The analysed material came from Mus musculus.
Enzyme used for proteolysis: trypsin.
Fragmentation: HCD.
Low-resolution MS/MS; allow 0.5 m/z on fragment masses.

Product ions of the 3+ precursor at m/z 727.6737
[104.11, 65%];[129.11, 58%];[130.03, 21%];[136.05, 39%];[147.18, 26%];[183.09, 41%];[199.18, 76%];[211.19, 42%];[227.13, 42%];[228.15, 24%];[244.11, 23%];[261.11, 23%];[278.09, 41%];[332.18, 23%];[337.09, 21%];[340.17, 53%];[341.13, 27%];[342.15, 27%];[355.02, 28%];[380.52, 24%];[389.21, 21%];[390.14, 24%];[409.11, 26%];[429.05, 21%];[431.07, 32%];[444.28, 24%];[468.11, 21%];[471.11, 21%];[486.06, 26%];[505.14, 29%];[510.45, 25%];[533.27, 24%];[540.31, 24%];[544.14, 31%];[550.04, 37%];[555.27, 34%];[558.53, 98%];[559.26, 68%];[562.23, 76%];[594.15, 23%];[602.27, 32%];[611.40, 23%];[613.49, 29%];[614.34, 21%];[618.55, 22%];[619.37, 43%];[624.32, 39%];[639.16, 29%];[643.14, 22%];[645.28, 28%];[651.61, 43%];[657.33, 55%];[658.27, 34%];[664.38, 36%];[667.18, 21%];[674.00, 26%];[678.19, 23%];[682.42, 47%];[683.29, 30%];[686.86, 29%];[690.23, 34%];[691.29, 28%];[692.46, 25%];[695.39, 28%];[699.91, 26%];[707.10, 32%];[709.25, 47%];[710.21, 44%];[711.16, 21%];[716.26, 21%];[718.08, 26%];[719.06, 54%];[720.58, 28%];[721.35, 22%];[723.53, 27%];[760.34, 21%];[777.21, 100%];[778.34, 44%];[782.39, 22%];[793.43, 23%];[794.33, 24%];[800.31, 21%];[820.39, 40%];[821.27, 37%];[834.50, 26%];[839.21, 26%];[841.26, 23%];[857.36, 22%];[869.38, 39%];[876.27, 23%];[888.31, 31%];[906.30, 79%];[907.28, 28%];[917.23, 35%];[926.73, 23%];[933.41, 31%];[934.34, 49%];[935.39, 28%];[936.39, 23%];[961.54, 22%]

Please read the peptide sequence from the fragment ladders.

With a charge of 3+, the precursor at m/z 727.6737 amounts to 2179.999 Da as a neutral molecule.

y series, C-terminal end first, starting from the mass of water plus a proton (19.018):
y1 147.18: +128.16 = K/Q
y2 261.11: +113.93 = N
y3 390.14: +129.03 = E
y4 505.14: +115.00 = D
y5 562.23: +57.09 = G
y6 690.23: +128.00 = K/Q
y7 777.21: +86.98 = S
y8 906.30: +129.09 = E
Remainder from the last y ion to MH+: 1274.71 = residues left unassigned

b series (read from the N-terminus; start 1.007, a proton):
b2 227.13: +226.12 = maybe E + P, or L/I + L/I; order not shown
b3 342.15: +115.02 = D
b ion 657.33: +315.18 = maybe E + W; order not shown
b ion 820.39: +163.06 = Y
b ion 934.34: +113.95 = N

From b 934.34, y 906.30 and the neutral mass: 341.37 = residues left unassigned

Sequence with mass gaps: [226.12 Da]D[315.18 Da]YN[341.37 Da]ES(K/Q)GDEN(K/Q).

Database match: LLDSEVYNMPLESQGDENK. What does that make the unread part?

226.12 = LL (calculated 226.168)
315.18 = SEV (calculated 315.143)
341.37 = MPL (calculated 341.177)
Its calculated mass is 2179.994 Da, and the precursor gives 2179.999.

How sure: very high
Marked peaks: imm(M) at 104.11; y1-H2O at 129.11; imm(Y) at 136.05; y1 at 147.18; a2 at 199.18; b2 at 227.13; y2-NH3 at 244.11; y2 at 261.11; b3 at 342.15; y3 at 390.14; y4 at 505.14; y9(2+) at 510.45; b9(2+) at 533.27; y10(2+) at 559.26; y5 at 562.23; y11(2+) at 624.32; b6 at 657.33; y6 at 690.23; y7 at 777.21; y7+i at 778.34; b7 at 820.39; y8 at 906.30; y8+i at 907.28; b8 at 934.34; b8+i at 935.39